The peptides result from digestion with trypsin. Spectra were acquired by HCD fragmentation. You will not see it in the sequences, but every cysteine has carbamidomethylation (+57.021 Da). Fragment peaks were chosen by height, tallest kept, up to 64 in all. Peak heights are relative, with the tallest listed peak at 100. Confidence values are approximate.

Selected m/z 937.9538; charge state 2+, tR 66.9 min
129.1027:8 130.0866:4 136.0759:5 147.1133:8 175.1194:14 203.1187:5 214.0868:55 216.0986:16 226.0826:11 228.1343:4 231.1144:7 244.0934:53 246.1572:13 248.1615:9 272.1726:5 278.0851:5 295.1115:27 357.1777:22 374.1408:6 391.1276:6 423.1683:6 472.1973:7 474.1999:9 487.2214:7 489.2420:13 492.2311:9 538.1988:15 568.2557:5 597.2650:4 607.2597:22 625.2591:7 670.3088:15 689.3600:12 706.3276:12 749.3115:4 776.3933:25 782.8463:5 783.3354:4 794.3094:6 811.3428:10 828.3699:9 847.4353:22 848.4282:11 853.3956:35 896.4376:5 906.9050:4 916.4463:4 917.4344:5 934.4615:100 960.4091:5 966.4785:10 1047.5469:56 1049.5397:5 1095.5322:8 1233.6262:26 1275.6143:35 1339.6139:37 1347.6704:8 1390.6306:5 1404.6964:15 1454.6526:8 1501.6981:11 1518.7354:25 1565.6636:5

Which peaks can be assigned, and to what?
175.1194 -> y1 +R; 246.1572 -> y2 +A; 489.2420 -> y4 +NE; 689.3600 -> y6 +SI; 776.3933 -> y7 +S; 847.4353 -> y8 +A; 934.4615 -> y9 +S; 1047.5469 -> y10 +I; 1233.6262 -> y11 +W; 1347.6704 -> y12 +N; 1404.6964 -> y13 +G; 1518.7354 -> y14 +N; 244.0934 -> b2 +NE; 357.1777 -> b3 +I; 828.3699 -> b7; 916.4463 -> y9-18; 917.4344 -> y9-17; 1501.6981 -> y14-17; 226.0826 -> b2-18; 625.2591 -> b6-17; 811.3428 -> b7-17; 216.0986 -> a2; 228.1343 -> int IN; 472.1973 -> int NGNW

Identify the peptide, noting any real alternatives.
1. NEINGNWISASSINEAR (high, 99%)

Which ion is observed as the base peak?
m/z 934.4615 is assigned as y9, that is, the last 9 residues (SASSINEAR), charge 1+.

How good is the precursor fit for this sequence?
We calculate m/z 937.9532, so the error is +0.6 ppm.

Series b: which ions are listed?
b2, b3 and b7.